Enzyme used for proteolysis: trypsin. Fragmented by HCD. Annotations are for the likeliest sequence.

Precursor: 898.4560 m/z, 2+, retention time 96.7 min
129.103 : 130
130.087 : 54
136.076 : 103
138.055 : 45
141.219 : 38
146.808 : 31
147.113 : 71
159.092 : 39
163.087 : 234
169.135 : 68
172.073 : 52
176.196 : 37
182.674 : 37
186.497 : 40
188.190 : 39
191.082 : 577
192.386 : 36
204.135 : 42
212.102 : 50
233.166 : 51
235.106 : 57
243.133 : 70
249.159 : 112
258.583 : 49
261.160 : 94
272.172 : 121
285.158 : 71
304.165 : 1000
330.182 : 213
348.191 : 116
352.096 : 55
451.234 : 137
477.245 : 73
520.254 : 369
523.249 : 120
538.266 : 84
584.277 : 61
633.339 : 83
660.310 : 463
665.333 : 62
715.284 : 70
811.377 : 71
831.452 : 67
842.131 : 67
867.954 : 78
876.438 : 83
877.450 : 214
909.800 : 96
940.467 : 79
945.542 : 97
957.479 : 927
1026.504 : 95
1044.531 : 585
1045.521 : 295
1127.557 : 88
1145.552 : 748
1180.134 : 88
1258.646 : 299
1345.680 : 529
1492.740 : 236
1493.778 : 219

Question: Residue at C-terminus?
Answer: K = lysine.

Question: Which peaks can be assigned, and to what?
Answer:
147.11  y1 +K
523.25  y4 +FND
660.31  y5 +H
957.48  y8 +PSI
1145.55  y10 +TS
1258.65  y11 +L
1345.68  y12 +S
1492.74  y13 +F
191.08  b1 +[Carbamyl]-F
304.17  b2 +L
451.23  b3 +F
538.27  b4 +S
129.10  y1-H2O
130.09  y1-NH3
940.47  y8-NH3
1026.50  y9-H2O
1127.56  y10-H2O
520.25  b4-H2O
633.34  b5-H2O
163.09  a1
233.17  internal LF-CO
235.11  internal FS
261.16  internal LF
330.18  internal LFS-H2O
348.19  internal LFS

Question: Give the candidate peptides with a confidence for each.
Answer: [Carbamyl]-FLFSLTSPSIHFNDK
How sure: almost certain, 99%
Alternative assignments: nothing close